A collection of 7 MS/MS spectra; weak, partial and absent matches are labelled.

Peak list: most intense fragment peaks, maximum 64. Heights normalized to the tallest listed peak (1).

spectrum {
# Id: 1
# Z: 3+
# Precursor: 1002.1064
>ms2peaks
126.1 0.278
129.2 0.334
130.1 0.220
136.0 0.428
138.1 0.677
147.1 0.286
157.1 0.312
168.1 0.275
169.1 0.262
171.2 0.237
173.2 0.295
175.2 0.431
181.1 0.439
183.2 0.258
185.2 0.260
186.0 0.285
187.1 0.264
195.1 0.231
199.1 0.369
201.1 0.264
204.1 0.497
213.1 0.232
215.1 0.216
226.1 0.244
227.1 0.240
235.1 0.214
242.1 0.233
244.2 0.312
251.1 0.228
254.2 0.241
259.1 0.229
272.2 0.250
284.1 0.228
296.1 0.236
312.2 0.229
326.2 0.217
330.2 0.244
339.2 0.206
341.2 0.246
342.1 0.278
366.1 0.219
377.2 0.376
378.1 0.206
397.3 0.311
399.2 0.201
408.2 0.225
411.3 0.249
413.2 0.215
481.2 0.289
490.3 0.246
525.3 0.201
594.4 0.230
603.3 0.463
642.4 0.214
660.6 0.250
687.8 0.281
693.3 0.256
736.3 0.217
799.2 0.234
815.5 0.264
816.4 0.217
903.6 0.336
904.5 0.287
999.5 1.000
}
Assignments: none made
Peptide: no peptide assigned

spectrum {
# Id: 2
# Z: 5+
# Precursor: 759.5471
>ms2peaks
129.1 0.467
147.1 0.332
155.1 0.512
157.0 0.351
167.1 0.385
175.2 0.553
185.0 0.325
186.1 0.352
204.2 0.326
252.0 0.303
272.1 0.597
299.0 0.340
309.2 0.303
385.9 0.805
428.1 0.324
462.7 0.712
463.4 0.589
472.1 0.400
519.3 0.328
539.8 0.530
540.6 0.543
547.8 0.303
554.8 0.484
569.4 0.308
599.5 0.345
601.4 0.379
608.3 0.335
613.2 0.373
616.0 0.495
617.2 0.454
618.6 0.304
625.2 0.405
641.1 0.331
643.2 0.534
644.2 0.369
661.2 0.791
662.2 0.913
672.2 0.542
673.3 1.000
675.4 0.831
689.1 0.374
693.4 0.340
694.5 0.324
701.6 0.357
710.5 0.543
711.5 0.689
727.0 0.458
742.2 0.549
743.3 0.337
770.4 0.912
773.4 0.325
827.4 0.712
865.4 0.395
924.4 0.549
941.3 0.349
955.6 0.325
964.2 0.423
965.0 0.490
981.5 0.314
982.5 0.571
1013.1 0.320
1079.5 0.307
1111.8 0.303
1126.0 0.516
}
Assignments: 175.2 is y1, 519.3 is y5, 673.3 is y7, 770.4 is y8, 827.4 is y9, 924.4 is y10, 981.5 is y11, 129.1 is a1
Peptide: RRDSDMAS[Phospho]HIQQPGGHGNPGPAPSPSPGPGPGPGASER selected as M+1 (50%); or RRDS[Phospho]DMASHIQQPGGHGNPGPAPSPSPGPGPGPGASER selected as M+1 (40%)
The site of the modification is ambiguous.

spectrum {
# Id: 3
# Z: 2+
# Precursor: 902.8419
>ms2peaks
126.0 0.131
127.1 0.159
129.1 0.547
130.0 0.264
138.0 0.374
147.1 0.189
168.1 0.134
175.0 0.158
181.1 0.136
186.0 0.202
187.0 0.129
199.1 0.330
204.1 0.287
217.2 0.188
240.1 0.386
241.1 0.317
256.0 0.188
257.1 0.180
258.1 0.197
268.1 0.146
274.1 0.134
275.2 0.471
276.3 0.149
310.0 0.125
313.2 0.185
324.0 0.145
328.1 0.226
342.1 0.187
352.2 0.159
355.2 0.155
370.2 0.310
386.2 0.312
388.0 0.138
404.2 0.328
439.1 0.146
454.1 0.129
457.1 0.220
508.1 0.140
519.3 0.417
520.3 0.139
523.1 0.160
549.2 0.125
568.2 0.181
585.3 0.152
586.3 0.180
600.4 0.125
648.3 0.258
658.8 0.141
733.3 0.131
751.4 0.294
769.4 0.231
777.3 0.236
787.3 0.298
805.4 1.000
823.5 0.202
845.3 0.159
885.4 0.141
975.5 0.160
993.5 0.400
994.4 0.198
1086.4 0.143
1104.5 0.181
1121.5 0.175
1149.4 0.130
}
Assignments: 147.1 is y1, 275.2 is y2, 404.2 is y3, 519.3 is y4, 648.3 is y5, 777.3 is y6, 993.5 is y8, 1121.5 is y9, 388.0 is b5, 129.1 is y1-H2O, 258.1 is y2-NH3, 386.2 is y3-H2O, 975.5 is y8-H2O, 1104.5 is y9-NH3, 370.2 is b5-H2O, 457.1 is b6-H3PO4, 586.3 is b7-H3PO4, 520.3 is y4 M+1, 994.4 is y8 M+1
Peptide: GGGSES[Phospho]EQSEEEDEKK (65%); or GGGS[Phospho]ESEQSEEEDEKK (35%)
The site of the modification is ambiguous.

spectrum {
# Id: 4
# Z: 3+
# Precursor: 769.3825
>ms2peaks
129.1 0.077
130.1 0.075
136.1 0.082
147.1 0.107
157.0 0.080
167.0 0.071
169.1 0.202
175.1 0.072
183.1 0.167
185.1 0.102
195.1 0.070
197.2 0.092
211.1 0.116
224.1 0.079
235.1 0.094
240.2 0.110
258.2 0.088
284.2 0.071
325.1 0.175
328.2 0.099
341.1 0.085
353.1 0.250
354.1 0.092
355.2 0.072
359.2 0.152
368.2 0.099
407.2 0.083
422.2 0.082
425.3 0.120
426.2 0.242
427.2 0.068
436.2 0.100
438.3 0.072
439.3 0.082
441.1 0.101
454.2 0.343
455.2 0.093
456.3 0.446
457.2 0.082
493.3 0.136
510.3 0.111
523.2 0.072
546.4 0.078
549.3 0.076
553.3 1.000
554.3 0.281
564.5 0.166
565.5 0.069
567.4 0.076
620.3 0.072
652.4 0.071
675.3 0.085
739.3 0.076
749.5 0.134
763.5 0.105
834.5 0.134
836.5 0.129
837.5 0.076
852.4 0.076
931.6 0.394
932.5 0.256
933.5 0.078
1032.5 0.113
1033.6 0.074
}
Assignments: 147.1 is y1, 359.2 is y3, 456.3 is y4, 553.3 is y5, 652.4 is y6, 749.5 is y7, 836.5 is y8, 211.1 is b2, 567.4 is b6, 852.4 is b9, 129.1 is y1-H2O, 549.3 is b6-H2O, 834.5 is b9-H2O, 183.1 is a2, 931.6 is y9-H2O or b10-H2O, 763.5 is p-H2O^3, 457.2 is y4 M+1, 554.3 is y5 M+1, 837.5 is y8 M+1
Peptide: LPPASTPTSPSS[Phospho]PGLSPVPPPDK (50%); or LPPASTPTSPS[Phospho]SPGLSPVPPPDK (15%); or LPPASTPTS[Phospho]PSSPGLSPVPPPDK (10%); or LPPASTPTSPSSPGLS[Phospho]PVPPPDK (5%)
The site of the modification is ambiguous.

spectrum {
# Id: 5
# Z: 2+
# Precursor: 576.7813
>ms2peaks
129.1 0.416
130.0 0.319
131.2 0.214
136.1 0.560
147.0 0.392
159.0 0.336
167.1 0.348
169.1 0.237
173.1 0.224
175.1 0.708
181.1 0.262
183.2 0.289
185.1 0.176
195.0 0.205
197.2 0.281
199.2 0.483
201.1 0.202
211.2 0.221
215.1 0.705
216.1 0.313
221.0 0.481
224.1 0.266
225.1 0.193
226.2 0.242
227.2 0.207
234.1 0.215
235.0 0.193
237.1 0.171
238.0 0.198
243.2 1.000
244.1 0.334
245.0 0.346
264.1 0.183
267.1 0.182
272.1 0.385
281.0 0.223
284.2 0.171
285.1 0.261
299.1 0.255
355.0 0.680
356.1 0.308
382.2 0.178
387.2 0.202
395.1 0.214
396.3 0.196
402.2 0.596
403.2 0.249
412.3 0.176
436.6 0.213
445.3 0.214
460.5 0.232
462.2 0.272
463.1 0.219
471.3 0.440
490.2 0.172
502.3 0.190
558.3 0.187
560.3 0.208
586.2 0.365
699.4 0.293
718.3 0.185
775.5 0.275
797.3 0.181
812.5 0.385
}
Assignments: 147.0 is y1, 234.1 is y2, 402.2 is y4, 285.1 is y5^2, 797.3 is y7, 243.2 is b2, 129.1 is y1-H2O, 586.2 is y6-H3PO4, 699.4 is y7-H3PO4, 812.5 is y8-H3PO4, 215.1 is a2, 471.3 is y5-H3PO4 or y9-H3PO4^2
Peptide: IEILDS[Phospho]PASK (99%)

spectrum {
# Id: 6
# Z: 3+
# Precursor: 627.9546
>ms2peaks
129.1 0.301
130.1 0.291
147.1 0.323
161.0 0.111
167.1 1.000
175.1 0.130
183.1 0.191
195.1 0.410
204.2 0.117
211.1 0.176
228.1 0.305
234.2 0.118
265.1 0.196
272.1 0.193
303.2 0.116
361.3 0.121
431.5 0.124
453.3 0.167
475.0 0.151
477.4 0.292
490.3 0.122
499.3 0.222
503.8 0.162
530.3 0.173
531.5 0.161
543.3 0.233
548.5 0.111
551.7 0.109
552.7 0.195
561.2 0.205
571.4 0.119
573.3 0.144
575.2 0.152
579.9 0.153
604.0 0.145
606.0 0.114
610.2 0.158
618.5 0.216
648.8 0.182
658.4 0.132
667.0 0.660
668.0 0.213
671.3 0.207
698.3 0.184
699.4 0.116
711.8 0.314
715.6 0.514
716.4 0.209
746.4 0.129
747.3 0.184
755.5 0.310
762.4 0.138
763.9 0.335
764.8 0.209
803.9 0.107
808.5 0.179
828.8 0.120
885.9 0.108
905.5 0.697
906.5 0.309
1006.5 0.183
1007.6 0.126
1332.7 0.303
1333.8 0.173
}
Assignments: 175.1 is y1, 272.1 is y2, 543.3 is y5, 671.3 is y6, 808.5 is y7, 905.5 is y8, 1006.5 is y9, 503.8 is y9^2, 618.5 is y11^2, 1332.7 is y12, 667.0 is y12^2, 715.6 is y13^2, 477.4 is y13^3, 453.3 is y8^2 or b4, 906.5 is y8 M+1, 1007.6 is y9 M+1, 1333.8 is y12 M+1
Peptide: TS[Phospho]PSPPTQTPHQEAAPR (65%); or TSPS[Phospho]PPTQTPHQEAAPR (25%); or T[Phospho]SPSPPTQTPHQEAAPR (5%)
The site of the modification is ambiguous.

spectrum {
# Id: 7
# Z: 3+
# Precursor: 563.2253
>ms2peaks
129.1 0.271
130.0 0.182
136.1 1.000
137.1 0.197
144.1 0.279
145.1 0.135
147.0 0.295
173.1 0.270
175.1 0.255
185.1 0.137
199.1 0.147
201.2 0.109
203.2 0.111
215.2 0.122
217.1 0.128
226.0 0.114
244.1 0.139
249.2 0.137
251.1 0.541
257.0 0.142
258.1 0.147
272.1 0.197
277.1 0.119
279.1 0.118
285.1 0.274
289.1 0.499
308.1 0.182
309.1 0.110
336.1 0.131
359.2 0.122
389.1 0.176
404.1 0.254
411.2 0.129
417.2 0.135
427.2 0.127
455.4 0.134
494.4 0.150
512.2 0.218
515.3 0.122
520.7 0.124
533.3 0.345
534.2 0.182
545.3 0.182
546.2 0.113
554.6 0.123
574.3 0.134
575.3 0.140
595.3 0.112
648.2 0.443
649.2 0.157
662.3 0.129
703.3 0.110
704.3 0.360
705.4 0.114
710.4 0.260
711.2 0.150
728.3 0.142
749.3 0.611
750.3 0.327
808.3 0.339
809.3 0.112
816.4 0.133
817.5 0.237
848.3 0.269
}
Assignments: 175.1 is y1, 289.1 is y3, 404.1 is y4, 533.3 is y5, 648.2 is y6, 749.3 is y7, 285.1 is b2, 520.7 is b9^2, 411.2 is b4-H2O, 512.2 is b5-H3PO4, 728.3 is b7-H3PO4, 808.3 is b7-H2O, 215.2 is b4^2 or y2-NH3, 649.2 is y6 M+1, 750.3 is y7 M+1, 809.3 is b7-H2O M+1
Peptide: HFGST[Phospho]ESITDEDGGR (45%); or HFGS[Phospho]TESITDEDGGR (40%); or HFGSTES[Phospho]ITDEDGGR (10%)
The site of the modification is ambiguous.

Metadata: Species sampled: Mus musculus. Run on Orbitrap Fusion Lumos. Fragment tolerance: 0.5 m/z.